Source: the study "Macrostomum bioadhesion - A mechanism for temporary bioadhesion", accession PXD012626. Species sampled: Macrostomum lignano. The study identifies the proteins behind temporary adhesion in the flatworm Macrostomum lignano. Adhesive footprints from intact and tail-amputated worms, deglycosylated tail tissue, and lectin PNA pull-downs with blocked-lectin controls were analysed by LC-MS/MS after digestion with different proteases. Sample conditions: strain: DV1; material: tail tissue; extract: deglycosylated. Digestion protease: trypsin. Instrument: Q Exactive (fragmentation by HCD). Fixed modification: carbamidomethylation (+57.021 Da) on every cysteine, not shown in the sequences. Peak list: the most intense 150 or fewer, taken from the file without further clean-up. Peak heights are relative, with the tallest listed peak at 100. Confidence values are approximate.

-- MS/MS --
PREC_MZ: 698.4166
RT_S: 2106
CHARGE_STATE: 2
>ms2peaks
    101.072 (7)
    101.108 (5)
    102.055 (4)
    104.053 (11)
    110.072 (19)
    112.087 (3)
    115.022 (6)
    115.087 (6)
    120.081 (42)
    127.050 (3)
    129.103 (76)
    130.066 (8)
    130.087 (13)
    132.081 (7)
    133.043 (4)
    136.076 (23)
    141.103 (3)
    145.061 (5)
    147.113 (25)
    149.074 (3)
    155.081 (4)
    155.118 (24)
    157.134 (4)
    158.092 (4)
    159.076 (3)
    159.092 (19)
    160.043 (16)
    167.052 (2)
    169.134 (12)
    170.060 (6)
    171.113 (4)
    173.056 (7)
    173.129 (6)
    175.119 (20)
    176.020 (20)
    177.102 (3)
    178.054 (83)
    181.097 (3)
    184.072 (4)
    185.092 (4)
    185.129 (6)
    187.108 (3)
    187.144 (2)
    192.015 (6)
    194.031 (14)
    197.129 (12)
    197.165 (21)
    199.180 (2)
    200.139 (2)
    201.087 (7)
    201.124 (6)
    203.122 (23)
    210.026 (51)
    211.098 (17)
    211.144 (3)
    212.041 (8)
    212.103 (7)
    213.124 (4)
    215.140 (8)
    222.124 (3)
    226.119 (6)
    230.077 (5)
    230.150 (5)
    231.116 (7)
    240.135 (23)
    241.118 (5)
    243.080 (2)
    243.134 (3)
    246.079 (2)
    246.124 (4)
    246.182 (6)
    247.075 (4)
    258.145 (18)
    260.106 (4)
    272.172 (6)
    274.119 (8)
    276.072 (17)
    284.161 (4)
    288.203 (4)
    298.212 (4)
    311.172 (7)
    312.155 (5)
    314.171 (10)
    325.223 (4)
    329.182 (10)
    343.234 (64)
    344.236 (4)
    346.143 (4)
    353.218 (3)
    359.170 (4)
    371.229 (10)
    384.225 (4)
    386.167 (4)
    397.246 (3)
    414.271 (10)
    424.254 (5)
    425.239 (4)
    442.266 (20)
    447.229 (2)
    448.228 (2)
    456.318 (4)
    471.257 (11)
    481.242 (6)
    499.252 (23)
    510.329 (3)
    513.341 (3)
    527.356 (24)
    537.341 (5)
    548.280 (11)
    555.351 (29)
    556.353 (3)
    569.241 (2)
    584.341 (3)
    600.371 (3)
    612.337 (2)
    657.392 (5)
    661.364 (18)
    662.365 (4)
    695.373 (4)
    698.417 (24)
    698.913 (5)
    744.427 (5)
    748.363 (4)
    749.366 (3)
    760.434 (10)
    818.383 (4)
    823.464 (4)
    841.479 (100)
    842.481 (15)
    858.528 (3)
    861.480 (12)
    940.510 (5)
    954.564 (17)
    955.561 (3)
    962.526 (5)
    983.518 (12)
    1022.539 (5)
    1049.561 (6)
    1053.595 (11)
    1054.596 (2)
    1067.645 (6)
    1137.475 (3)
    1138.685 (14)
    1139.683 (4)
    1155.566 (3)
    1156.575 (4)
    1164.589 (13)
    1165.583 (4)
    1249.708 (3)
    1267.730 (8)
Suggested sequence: KEALLPSGSGLPVK (secure, 99%)
PTMs: none | Chemical formula: C63H110N16O19 | Theoretical neutral mass: 1394.8133 Da | Precursor mass error: +3.8 ppm | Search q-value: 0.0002 | Neutral mass: 1394.819 Da | Order not shown by the fragments: none
Peaks accounted for: {"101.108": "a1", "102.055": "Imm-E", "129.103": "y1-18", "130.087": "y1-17", "147.113": "y1", "230.150": "a2", "240.135": "b2-18", "241.118": "b2-17", "246.182": "y2", "258.145": "b2", "298.212": "int(ALL)", "311.172": "b3-18", "312.155": "b3-17", "314.171": "int(EAL)", "325.223": "y3-18", "329.182": "b3", "343.234": "y3", "344.236": "y3 M+1", "386.167": "int(PSGSG)", "414.271": "a4", "424.254": "b4-18", "425.239": "b4-17", "442.266": "b4", "456.318": "y4", "499.252": "int(PSGSGL)", "513.341": "y5", "527.356": "a5", "537.341": "b5-18", "555.351": "b5", "556.353": "b5 M+1", "600.371": "y6", "657.392": "y7", "698.417": "precursor^2", "698.913": "precursor^2 M+1", "744.427": "y8", "823.464": "y9-18", "841.479": "y9", "842.481": "y9 M+1", "940.510": "b10", "954.564": "y10", "955.561": "y10 M+1", "1053.595": "b11", "1054.596": "b11 M+1", "1067.645": "y11", "1138.685": "y12", "1139.683": "y12 M+1", "1249.708": "b13", "1267.730": "y13"}